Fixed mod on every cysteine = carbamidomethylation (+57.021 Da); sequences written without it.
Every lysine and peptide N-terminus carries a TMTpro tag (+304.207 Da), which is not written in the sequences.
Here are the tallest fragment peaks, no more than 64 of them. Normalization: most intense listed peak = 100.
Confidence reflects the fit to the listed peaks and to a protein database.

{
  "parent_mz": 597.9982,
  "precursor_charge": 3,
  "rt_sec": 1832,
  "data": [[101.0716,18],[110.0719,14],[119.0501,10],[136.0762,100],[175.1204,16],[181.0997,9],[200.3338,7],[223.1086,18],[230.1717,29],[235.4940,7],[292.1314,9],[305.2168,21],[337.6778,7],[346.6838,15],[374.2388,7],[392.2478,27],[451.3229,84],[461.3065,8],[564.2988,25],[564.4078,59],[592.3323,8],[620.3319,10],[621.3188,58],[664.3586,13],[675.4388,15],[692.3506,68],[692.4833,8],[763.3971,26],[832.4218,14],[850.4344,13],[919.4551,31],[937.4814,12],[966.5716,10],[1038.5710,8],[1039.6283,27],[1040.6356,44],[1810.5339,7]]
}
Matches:
  GSDGAASSYQLK | 0.98
Intensity explained: 65%
Bond coverage: 7 of 11
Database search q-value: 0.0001
Organism: Mus musculus
Precursor neutral mass: 1790.973 Da
Residues the ladder does not order: G1-D3, S8-Q10
Peak labels:
Imm-Q 101.0716
Imm-Y 136.0762
int(YQ) 292.1314
cleaved tag 305.2168
y_1 451.3229
b_3 564.2988
y_2 564.4078
prec-NH3^3 592.3323
b_4 621.3188
a_5 664.3586
y_3-NH3 675.4388
b_5 692.3506
b_6 763.3971
b_7-H2O 832.4218
b_7 850.4344
b_8-H2O 919.4551

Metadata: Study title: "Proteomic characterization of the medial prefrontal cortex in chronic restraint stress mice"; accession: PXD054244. In terms of species, the sample is from Mus musculus. Experimental condition: material: medial prefrontal cortex. Cleavage enzyme: trypsin. Acquisition instrument: Orbitrap Fusion Lumos.